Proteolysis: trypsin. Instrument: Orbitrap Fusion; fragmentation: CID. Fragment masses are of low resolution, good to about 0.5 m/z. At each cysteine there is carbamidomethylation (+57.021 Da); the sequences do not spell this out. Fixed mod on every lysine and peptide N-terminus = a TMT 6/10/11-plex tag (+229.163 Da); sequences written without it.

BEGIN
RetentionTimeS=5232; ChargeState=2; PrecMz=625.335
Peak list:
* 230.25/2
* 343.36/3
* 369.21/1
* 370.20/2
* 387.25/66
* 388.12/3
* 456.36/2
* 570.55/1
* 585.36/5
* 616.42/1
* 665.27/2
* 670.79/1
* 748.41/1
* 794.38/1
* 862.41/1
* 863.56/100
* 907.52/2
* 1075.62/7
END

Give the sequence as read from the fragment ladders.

Precursor: m/z 625.335; charge: 2+; neutral mass: 1248.655 Da.

y series, read from the C-terminus, starting from water plus a proton (19.018):
y 387.25: +368.23 = unidentified residues
y 665.27: +278.02 = a mass that would fit D + Y, or F + M, or M + M(+15.99)
y 907.52: +242.25 = a mass that would fit E + L/I, or N + Q
Subtract the last y ion from the whole peptide (MH+): 342.14 = L/I with the terminal +229.16

The b series is read from the N-terminus and starts from a proton (1.007):
b1 343.36: +342.35 = L/I with the terminal +229.16
b2 456.36: +113.00 = L/I
b3 585.36: +129.00 = E
b4 748.41: +163.05 = Y
b5 863.56: +115.15 = D
b7 1075.62: +212.06 = a mass that would fit D + P, or L/I + V
The gap from the last b ion to the whole peptide (MH+, less water) is 156.03, which corresponds to R

Putting the steps together: LLEYD[gap 212.06]R. This is not a full sequence. I and L are not distinguished.

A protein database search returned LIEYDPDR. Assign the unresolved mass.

212.06: PD, 212.080 by calculation
The whole peptide comes to 1248.655 Da, against 1248.655 measured.

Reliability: firm
Peak assignments: {"387.25": "y3+", "665.27": "y5+", "907.52": "y7+", "343.36": "b1+", "456.36": "b2+", "585.36": "b3+", "748.41": "b4+", "863.56": "b5+", "1075.62": "b7+", "370.20": "y3-NH3+", "388.12": "y3+ 13C"}